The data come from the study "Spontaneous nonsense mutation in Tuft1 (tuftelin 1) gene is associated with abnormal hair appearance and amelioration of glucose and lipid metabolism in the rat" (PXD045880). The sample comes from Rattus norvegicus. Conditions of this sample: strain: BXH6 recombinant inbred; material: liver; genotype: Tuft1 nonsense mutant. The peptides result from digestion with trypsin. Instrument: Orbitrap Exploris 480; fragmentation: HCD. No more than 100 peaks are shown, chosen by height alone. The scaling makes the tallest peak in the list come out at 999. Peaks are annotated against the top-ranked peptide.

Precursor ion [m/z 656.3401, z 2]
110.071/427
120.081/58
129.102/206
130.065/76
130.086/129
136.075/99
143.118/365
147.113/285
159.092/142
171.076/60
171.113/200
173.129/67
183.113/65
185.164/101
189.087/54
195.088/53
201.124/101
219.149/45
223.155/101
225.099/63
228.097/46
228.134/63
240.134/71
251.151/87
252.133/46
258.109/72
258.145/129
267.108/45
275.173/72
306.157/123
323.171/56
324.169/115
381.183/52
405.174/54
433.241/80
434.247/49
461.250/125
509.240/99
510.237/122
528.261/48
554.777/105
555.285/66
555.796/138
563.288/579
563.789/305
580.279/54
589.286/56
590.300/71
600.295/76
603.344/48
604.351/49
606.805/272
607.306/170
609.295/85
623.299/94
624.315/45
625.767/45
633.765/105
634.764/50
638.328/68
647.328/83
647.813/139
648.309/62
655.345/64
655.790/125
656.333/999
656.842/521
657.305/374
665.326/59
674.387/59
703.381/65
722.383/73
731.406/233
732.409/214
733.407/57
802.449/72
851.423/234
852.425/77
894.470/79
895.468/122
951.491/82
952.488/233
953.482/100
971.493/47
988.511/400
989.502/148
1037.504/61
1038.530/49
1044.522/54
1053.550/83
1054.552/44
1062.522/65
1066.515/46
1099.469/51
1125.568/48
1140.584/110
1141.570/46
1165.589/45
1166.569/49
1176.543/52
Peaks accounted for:
147.113 y1
275.173 y2
461.250 y3
590.300 y4
703.381 y5
802.449 y6
988.511 y8
1125.568 y9
563.288 y9^2
606.805 y10^2
324.169 b3
381.183 b4
510.237 b5
609.295 b6
722.383 b7
851.423 b8
1037.504 b9
129.102 y1-H2O
130.086 y1-NH3
258.145 y2-NH3
971.493 y8-NH3
554.777 y9-NH3^2
306.157 b3-H2O
647.328 prec-H2O^2
647.813 prec-NH3^2
195.088 internal-HG
225.099 internal-SH
110.071 imm(H)
159.092 imm(W)
563.789 y9^2 13C
607.306 y10^2 13C
648.309 prec-NH3^2 13C
852.425 b8 13C
Sequence: VSHGEVLEWQK
Certainty: very high
Modified residues: none | Formula: C59H90N16O18 | Calculated monoisotopic mass: 1310.6619 Da | Precursor mass error: +2.9 ppm | Share of listed intensity explained: 41% | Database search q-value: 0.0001 | From protein: Arsenite-resistance protein 2 (Srrt, A0A8I6AM26) | Measured neutral mass: 1310.666 Da | Stretches of unproven order: none